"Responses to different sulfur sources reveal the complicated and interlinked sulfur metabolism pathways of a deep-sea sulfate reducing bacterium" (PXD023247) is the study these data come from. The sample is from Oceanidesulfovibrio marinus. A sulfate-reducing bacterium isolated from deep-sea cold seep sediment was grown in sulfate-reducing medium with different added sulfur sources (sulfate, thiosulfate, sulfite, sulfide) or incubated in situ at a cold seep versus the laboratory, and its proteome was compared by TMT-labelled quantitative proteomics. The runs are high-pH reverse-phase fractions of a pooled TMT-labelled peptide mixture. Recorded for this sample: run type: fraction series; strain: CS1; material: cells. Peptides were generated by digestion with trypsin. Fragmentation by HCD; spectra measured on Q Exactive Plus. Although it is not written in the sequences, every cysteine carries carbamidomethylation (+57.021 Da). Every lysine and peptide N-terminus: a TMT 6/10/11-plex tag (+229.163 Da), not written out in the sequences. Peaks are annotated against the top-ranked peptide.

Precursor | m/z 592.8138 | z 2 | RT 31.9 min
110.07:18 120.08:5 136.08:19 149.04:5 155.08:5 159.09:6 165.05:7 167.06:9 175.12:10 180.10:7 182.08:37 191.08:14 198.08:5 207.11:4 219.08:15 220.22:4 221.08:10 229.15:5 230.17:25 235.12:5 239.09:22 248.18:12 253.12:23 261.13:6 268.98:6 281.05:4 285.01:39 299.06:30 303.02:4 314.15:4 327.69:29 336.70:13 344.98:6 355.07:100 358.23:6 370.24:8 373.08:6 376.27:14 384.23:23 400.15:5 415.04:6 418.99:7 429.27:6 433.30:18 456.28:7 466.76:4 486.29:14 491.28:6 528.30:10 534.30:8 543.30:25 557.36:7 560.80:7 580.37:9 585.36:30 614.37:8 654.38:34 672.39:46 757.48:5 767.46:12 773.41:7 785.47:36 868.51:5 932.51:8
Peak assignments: 182.08 is y1 +Y | 253.12 is y2 +A | 400.15 is y3 +M(+15.99) | 358.23 is b1 +Q | 429.27 is b2 +A | 486.29 is b3 +G | 585.36 is b4 +V | 672.39 is b5 +S | 785.47 is b6 +L | 932.51 is b7 +M(+15.99) | 654.38 is b5-H2O | 767.46 is b6-H2O | 868.51 is b7-CH4SO | 557.36 is a4 | 757.48 is a6 | 136.08 is imm. Y | 230.17 is whole tag
Candidate: QAGVSLM(+15.99)AY
Estimated probability: 99%
Mods: oxidation on M7; Theoretical neutral mass: 1183.6110 Da; Mass error: +1.7 ppm; Cleavages seen: 8 of 8; Peptide ends: one end was not made by the enzyme